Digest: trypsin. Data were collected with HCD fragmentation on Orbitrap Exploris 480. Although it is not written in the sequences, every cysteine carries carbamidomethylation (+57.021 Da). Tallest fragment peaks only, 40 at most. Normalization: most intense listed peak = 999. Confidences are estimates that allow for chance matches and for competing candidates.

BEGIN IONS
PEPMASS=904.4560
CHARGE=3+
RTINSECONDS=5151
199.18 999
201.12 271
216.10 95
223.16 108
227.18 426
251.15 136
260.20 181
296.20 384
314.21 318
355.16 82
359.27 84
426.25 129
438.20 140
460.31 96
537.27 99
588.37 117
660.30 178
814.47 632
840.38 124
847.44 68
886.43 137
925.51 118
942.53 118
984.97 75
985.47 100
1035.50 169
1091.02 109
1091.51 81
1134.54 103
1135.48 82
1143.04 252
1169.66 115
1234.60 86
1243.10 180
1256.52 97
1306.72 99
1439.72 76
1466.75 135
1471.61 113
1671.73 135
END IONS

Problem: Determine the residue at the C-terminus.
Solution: K (lysine).

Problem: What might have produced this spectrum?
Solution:
1. IISLSQTCDNICHNIQPEGATVLK, secure, 99%

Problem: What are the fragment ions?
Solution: 199.18 [a2], 201.12 [int(IS)], 216.10 [int(SQ)], 227.18 [b2], 260.20 [y2], 296.20 [b3-H2O], 314.21 [b3], 355.16 [int(QPE)], 359.27 [y3], 460.31 [y4], 588.37 [y6], 814.47 [y8], 847.44 [y15^2], 886.43 [b8-NH3], 925.51 [y9-NH3], 942.53 [y9], 984.97 [y17^2], 985.47 [y17^2+i], 1035.50 [y18^2], 1091.02 [b19^2], 1134.54 [y20-NH3^2], 1143.04 [y20^2], 1169.66 [y11], 1234.60 [y22-NH3^2], 1243.10 [y22^2], 1306.72 [y12], 1466.75 [y13]